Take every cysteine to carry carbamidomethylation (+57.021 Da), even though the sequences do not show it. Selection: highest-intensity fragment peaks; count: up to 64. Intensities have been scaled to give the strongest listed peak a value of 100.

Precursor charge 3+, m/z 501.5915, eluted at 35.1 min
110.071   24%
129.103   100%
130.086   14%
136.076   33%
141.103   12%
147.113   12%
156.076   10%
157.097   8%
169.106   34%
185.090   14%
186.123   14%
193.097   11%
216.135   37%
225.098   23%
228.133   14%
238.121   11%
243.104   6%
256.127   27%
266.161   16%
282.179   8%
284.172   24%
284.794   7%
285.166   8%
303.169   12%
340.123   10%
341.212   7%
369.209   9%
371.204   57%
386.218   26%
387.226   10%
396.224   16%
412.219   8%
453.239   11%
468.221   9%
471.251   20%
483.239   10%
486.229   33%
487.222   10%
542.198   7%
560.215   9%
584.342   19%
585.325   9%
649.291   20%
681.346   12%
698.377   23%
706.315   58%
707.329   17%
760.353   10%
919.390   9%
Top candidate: SKSPALNVGYN(+0.98)SHK, secure, 99%
PTMs: deamidation on N11
Molecular formula: C65H103N19O22
Cleavages seen: 11 of 13
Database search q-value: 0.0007
Stretches of unproven order: S1-K2, P4-A5
Assignments: y1 at 147.113, y2 at 284.172, y3 at 371.204, y4 at 486.229, y5 at 649.291, y6 at 706.315, b2 at 216.135, b3 at 303.169, b5 at 471.251, b6 at 584.342, b7 at 698.377, y1-18 at 129.103, y1-17 at 130.086, y2-18 at 266.161, y4-18 at 468.221, b5-18 at 453.239, b7-17 at 681.346, internal VG at 157.097, internal SP at 185.090, internal SH at 225.098, internal LN at 228.133, internal SPA-18 at 238.121, internal SPA at 256.127, internal PAL at 282.179, internal N(+0.98)SH at 340.123, internal PALN at 396.224, Imm-H at 110.071, Imm-Y at 136.076

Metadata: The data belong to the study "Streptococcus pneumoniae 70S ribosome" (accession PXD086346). The sample was obtained from Streptococcus pneumoniae TIGR4. Digest: trypsin. What were the spectra measured on? Q Exactive HF.